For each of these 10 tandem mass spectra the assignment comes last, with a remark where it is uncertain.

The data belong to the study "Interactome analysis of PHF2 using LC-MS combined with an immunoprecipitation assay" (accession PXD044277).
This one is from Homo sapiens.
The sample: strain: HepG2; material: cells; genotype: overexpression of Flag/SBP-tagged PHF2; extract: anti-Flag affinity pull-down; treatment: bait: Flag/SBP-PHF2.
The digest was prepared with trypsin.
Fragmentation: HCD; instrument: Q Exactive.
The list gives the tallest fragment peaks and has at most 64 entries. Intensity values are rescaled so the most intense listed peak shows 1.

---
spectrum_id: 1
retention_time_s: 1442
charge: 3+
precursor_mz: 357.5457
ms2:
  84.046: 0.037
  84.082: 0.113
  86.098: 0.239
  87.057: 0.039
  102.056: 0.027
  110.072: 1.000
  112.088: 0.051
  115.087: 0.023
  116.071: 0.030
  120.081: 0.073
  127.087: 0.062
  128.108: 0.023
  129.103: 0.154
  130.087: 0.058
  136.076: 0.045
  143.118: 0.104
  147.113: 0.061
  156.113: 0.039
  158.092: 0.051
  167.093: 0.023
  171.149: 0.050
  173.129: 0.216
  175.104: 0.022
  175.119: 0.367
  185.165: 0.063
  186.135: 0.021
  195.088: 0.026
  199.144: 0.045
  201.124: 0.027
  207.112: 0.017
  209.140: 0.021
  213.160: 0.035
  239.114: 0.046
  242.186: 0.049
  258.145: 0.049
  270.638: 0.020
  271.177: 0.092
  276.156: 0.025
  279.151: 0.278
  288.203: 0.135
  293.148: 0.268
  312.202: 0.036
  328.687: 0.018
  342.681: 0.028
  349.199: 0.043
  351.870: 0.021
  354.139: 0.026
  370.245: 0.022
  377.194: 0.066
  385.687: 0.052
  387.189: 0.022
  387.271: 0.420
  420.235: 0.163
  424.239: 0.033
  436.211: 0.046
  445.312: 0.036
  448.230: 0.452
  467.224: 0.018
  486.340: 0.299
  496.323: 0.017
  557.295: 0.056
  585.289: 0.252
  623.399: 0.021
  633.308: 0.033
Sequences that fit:
1. [Carbamidomethyl]-RYAHVVLR (medium, 70%)
Neutral mass: 1069.615 Da
Peak labels: 175.119 y1; 288.203 y2; 387.271 y3; 486.340 y4; 623.399 y5; 312.202 y5^2; 377.194 b2; 448.230 b3; 585.289 b4; 293.148 b4^2; 342.681 b5^2; 158.092 y1-NH3; 271.177 y2-NH3; 370.245 y3-NH3; 186.135 a1; 349.199 a2; 420.235 a3; 557.295 a4; 351.870 precursor-NH3^3; 171.149 int. VV-CO; 185.165 int. VL-CO; 199.144 int. VV; 213.160 int. VL; 86.098 immonium L/I; 110.072 immonium H; 112.088 immonium R-NH3; 136.076 immonium Y

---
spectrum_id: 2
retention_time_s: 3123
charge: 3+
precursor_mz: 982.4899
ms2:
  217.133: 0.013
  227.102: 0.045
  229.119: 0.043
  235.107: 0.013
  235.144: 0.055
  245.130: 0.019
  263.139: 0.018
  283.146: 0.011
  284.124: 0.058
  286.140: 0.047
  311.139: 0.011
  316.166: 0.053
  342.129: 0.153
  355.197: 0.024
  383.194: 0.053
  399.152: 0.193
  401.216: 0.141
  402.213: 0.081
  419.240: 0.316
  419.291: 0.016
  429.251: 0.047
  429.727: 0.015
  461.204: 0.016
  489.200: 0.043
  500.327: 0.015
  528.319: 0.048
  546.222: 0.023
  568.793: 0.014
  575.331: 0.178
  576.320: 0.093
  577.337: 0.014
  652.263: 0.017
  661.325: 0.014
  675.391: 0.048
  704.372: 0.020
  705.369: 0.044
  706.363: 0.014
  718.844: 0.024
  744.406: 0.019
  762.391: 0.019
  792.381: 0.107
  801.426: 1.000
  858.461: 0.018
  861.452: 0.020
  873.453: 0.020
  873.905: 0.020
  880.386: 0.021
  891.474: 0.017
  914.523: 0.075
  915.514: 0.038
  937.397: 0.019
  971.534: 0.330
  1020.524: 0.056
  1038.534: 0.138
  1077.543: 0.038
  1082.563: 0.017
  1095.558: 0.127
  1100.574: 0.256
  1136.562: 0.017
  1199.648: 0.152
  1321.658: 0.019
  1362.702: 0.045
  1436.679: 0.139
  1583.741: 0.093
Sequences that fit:
1. VPFALFESFPE[Carbamidomethyl]DFYVEGLPEGVPFR (low, 55%)
2. VPFALFE[Carbamidomethyl]SFPEDFYVEGLPEGVPFR (very low, 10%)
3. VPFALFESFPED[Carbamidomethyl]FYVEGLPEGVPFR (very low, 5%)
Neutral mass: 2944.448 Da
Peak labels (best match): 419.240 y3; 575.331 y5; 704.372 y6; 801.426 y7; 401.216 y7^2; 914.523 y8; 971.534 y9; 1100.574 y10; 1199.648 y11; 1362.702 y12; 528.319 b5; 675.391 b6; 891.474 b8; 1038.534 b9; 1321.658 b11; 1436.679 b12; 1583.741 b13; 402.213 y3-NH3; 1082.563 y10-H2O; 873.453 b8-H2O; 1020.524 b9-H2O; 500.327 a5; 217.133 int. PF-CO; 227.102 int. PE; 229.119 int. VE; 235.107 int. SF; 235.144 int. YV-CO; 245.130 int. PF; 263.139 int. YV; 283.146 int. FY-CO; 284.124 int. PE[Carbamidomethyl]; 286.140 int. VEG; 311.139 int. FY; 316.166 int. PFA; 383.194 int. PEGV; 399.152 int. PE[Carbamidomethyl]D; 429.251 int. PFAL; 461.204 int. ESFP; 546.222 int. FPE[Carbamidomethyl]D; 576.320 int. PFALF

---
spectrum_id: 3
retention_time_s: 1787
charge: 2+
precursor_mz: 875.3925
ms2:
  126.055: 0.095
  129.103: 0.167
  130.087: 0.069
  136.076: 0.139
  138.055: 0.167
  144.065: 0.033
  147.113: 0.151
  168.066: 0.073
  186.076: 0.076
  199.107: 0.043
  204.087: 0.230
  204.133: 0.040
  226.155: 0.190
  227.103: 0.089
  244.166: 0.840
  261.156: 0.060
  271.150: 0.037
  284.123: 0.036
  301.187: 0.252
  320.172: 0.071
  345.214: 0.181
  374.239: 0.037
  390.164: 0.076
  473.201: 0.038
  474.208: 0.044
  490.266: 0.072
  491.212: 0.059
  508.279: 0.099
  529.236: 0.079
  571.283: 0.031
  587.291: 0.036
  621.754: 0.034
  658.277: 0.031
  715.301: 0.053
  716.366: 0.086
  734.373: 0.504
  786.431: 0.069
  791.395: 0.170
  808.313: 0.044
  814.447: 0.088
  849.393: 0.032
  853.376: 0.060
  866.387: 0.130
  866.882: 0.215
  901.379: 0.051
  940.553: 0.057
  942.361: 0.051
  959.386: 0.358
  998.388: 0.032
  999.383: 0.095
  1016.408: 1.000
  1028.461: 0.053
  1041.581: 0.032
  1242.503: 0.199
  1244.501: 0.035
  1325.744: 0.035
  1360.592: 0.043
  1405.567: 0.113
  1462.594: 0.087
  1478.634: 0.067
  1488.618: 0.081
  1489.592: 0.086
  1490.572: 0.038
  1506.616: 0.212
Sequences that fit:
1. NREEE[Carbamidomethyl]WDPEYTPK (medium, 70%)
Neutral mass: 1748.770 Da
Peak labels: 147.113 y1; 244.166 y2; 345.214 y3; 508.279 y4; 734.373 y6; 849.393 y7; 271.150 b2; 529.236 b4; 715.301 b5; 901.379 b6; 1016.408 b7; 1242.503 b9; 621.754 b9^2; 1405.567 b10; 1506.616 b11; 129.103 y1-H2O; 130.087 y1-NH3; 226.155 y2-H2O; 490.266 y4-H2O; 716.366 y6-H2O; 1462.594 y11-NH3; 998.388 b7-H2O; 999.383 b7-NH3; 1489.592 b11-NH3; 866.387 precursor-H2O^2; 866.882 precursor-NH3^2; 199.107 int. TP; 227.103 int. PE; 390.164 int. PEY; 491.212 int. PEYT; 136.076 immonium Y

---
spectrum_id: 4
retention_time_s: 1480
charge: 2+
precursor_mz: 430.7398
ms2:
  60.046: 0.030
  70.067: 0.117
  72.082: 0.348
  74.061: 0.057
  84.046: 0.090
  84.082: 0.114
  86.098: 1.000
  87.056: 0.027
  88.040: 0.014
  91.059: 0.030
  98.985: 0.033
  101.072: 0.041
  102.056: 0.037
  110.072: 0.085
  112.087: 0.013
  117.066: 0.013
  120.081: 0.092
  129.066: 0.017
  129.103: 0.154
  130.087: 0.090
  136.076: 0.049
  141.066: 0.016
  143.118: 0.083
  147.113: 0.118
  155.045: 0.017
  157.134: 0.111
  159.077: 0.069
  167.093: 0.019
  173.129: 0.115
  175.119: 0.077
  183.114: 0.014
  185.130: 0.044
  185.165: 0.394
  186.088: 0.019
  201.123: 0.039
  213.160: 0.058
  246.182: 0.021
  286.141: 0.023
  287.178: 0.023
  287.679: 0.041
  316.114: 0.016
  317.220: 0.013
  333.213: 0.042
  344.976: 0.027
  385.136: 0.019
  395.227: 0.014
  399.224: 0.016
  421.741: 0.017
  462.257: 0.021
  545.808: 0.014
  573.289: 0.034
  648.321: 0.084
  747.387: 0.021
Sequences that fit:
1. LVE[Carbamidomethyl]ESVK (medium, 75%)
Neutral mass: 859.465 Da
Peak labels: 147.113 y1; 246.182 y2; 333.213 y3; 462.257 y4; 648.321 y5; 747.387 y6; 213.160 b2; 399.224 b3; 129.103 y1-H2O; 130.087 y1-NH3; 185.165 a2; 286.141 int. VE[Carbamidomethyl]; 316.114 int. E[Carbamidomethyl]E; 72.082 immonium V; 84.046 immonium E-H2O; 84.082 immonium K-NH3; 86.098 immonium L/I; 102.056 immonium E

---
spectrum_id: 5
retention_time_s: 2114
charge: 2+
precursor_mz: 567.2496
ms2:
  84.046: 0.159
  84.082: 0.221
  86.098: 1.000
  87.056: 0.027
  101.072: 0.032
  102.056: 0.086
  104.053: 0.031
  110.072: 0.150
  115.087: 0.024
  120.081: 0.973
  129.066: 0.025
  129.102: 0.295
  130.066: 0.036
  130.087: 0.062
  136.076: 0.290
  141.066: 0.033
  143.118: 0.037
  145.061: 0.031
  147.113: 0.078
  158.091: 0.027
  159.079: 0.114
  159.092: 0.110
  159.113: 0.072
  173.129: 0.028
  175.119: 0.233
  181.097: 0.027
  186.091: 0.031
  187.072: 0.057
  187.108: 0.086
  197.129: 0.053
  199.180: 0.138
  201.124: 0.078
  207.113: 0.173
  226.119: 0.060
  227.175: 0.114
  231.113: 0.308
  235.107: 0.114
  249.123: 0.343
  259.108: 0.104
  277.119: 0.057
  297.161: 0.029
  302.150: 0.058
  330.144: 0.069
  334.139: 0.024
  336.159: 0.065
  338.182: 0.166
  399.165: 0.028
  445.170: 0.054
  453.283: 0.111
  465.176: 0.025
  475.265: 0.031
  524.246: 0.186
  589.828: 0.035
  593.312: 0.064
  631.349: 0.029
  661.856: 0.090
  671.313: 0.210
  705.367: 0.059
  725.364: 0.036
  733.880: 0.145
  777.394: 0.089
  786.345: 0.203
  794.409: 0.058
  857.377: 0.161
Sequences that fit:
1. EFADFE[Carbamidomethyl]YR (fairly high, 90%)
Mass error: +1.9 ppm
Intensity explained: 44%
Species: Homo sapiens
Neutral mass: 1132.485 Da
Peak labels: 175.119 y1; 338.182 y2; 524.246 y3; 671.313 y4; 336.159 y4^2; 786.345 y5; 857.377 y6; 277.119 b2; 158.091 y1-NH3; 259.108 b2-H2O; 330.144 b3-H2O; 445.170 b4-H2O; 102.056 a1; 249.123 a2; 187.072 int. AD; 334.139 int. FE[Carbamidomethyl]; 84.046 immonium E-H2O; 120.081 immonium F; 136.076 immonium Y

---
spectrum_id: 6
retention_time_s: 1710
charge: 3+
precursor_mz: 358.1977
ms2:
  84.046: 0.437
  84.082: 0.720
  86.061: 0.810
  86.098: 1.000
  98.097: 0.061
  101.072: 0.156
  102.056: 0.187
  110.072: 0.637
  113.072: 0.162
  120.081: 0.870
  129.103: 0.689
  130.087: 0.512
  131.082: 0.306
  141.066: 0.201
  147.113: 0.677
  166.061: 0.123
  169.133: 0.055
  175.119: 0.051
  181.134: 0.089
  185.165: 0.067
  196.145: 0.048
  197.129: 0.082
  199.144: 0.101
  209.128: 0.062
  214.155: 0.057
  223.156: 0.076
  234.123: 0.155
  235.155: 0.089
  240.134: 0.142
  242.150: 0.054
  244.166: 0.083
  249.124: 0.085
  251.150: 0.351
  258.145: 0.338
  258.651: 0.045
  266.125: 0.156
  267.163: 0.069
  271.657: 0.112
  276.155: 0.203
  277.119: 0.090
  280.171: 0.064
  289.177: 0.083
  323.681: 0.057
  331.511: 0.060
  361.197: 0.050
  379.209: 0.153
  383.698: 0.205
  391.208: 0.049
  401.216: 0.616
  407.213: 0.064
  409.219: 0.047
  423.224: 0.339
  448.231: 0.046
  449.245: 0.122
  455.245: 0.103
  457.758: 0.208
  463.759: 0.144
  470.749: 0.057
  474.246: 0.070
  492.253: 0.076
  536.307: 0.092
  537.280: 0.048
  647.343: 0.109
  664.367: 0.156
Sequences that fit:
1. [Carbamidomethyl]-TLHQIFEK (fairly high, 85%)
Mass error: -0.0 ppm
Intensity explained: 73%
Species: Homo sapiens
Neutral mass: 1071.571 Da
Peak labels: 147.113 y1; 276.155 y2; 423.224 y3; 536.307 y4; 664.367 y5; 401.216 y6^2; 457.758 y7^2; 409.219 b3; 537.280 b4; 129.103 y1-H2O; 130.087 y1-NH3; 258.145 y2-H2O; 647.343 y5-NH3; 323.681 y5-H2O^2; 449.245 y7-NH3^2; 391.208 b3-H2O; 131.082 a1; 244.166 a2; 214.155 int. QI-CO; 223.156 int. LH-CO; 242.150 int. QI; 249.124 int. FE-CO; 251.150 int. LH; 266.125 int. HQ; 277.119 int. FE; 379.209 int. LHQ; 84.046 immonium E-H2O; 84.082 immonium K-NH3; 86.098 immonium L/I; 101.072 immonium Q; 102.056 immonium E; 110.072 immonium H; 120.081 immonium F

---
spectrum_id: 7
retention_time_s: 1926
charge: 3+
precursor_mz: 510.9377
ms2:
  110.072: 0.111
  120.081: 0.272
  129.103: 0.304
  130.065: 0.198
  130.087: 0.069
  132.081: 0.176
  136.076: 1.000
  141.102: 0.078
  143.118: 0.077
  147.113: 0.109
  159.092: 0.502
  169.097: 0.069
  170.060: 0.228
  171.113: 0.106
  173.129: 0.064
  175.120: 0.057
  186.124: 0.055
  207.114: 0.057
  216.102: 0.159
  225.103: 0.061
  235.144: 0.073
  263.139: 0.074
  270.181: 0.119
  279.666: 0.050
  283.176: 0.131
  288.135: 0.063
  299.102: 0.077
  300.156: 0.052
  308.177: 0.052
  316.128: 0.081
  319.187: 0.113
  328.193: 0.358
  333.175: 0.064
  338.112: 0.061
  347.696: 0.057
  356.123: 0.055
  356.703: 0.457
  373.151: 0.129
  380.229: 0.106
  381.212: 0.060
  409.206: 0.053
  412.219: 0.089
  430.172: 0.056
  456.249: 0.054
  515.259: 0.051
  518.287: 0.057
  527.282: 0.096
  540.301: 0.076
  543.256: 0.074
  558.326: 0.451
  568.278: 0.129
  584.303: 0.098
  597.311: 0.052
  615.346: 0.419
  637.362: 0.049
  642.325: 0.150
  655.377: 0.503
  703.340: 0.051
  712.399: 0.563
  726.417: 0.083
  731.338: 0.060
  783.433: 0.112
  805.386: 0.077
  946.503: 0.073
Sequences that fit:
1. WEGLVYAPPGKE[Carbamidomethyl]K (medium, 70%)
Neutral mass: 1529.791 Da
Peak labels: 147.113 y1; 333.175 y2; 518.287 y4; 615.346 y5; 308.177 y5^2; 712.399 y6; 356.703 y6^2; 783.433 y7; 946.503 y8; 316.128 b2; 373.151 b3; 129.103 y1-H2O; 130.087 y1-NH3; 347.696 y6-H2O^2; 288.135 a2; 141.102 int. AP-CO; 143.118 int. GL-CO; 169.097 int. AP; 171.113 int. GL; 186.124 int. GK; 235.144 int. VY-CO; 263.139 int. VY; 270.181 int. GLV; 283.176 int. PGK; 300.156 int. EGL; 380.229 int. PPGK; 136.076 immonium Y; 159.092 immonium W

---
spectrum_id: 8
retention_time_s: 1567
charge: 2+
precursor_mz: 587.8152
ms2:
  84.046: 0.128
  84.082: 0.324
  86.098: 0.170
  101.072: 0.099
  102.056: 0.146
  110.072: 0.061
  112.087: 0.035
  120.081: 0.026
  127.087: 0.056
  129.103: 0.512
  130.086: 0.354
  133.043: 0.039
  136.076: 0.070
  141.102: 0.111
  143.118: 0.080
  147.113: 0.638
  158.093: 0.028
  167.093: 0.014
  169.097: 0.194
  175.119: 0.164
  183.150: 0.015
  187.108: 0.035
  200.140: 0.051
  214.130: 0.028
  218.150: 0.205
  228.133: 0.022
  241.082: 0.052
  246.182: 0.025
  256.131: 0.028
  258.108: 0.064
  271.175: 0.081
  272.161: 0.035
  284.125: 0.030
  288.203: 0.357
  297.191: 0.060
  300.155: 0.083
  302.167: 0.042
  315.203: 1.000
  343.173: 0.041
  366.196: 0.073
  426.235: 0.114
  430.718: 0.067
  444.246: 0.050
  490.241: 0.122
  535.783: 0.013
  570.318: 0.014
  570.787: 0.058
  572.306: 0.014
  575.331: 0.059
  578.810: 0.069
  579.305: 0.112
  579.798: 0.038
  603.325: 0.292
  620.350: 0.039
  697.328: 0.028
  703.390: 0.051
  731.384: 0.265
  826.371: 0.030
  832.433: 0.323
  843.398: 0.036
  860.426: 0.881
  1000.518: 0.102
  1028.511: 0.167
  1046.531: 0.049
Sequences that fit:
1. RE[Carbamidomethyl]FIQEPAK (low, 45%)
2. [Carbamidomethyl]-REFIQEPAK (very low, 35%)
Species: Homo sapiens
Neutral mass: 1173.616 Da
Peak labels (best match): 147.113 y1; 218.150 y2; 315.203 y3; 444.246 y4; 572.306 y5; 343.173 b2; 490.241 b3; 603.325 b4; 302.167 b4^2; 731.384 b5; 366.196 b5^2; 860.426 b6; 430.718 b6^2; 1028.511 b8; 129.103 y1-H2O; 130.086 y1-NH3; 200.140 y2-H2O; 297.191 y3-H2O; 426.235 y4-H2O; 1000.518 y8-H2O; 843.398 b6-NH3; 575.331 a4; 703.390 a5; 832.433 a6; 578.810 precursor-H2O^2; 579.305 precursor-NH3^2; 141.102 int. PA-CO; 169.097 int. PA; 258.108 int. QE; 84.046 immonium E-H2O; 84.082 immonium K-NH3; 86.098 immonium L/I; 101.072 immonium Q; 102.056 immonium E; 112.087 immonium R-NH3; 120.081 immonium F

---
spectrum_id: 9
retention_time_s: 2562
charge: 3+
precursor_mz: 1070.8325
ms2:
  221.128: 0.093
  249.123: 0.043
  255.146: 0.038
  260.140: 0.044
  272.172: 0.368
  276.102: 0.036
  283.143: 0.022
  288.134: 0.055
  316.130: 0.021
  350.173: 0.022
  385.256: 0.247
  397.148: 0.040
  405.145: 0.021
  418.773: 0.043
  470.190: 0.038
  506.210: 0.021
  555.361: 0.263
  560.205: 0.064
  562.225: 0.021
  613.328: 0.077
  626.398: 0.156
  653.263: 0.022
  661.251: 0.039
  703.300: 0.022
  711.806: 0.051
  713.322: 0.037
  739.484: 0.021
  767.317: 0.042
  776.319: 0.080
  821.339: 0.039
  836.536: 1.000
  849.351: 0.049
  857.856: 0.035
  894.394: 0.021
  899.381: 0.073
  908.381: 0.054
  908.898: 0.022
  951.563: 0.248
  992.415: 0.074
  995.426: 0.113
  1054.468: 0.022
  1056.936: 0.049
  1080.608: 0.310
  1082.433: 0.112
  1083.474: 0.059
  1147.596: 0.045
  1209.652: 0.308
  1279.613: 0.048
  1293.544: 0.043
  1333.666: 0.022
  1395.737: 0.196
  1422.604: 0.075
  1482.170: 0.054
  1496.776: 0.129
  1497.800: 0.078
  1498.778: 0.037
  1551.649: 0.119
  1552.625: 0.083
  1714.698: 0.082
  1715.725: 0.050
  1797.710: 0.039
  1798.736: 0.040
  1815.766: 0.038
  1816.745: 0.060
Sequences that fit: no confident match
Neutral mass: 3209.476 Da

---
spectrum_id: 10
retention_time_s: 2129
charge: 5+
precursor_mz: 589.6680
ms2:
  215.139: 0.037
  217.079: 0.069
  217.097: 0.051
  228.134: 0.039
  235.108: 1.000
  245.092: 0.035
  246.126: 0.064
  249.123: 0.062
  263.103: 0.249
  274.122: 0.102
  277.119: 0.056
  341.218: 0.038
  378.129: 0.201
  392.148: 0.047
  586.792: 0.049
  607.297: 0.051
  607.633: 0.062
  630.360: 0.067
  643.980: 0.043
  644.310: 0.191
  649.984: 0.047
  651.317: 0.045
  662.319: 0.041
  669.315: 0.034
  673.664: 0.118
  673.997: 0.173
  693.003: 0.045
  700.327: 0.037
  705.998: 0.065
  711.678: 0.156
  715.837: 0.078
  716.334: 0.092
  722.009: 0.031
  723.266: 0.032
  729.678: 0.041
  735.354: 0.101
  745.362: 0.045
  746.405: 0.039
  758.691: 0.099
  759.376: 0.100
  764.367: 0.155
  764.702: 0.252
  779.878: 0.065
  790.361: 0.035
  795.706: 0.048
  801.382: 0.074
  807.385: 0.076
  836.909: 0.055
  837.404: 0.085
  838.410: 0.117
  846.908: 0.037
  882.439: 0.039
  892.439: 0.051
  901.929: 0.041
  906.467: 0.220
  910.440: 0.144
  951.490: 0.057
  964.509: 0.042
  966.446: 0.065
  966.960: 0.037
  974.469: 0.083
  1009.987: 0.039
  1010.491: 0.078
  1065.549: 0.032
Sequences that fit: none found
Neutral mass: 2943.304 Da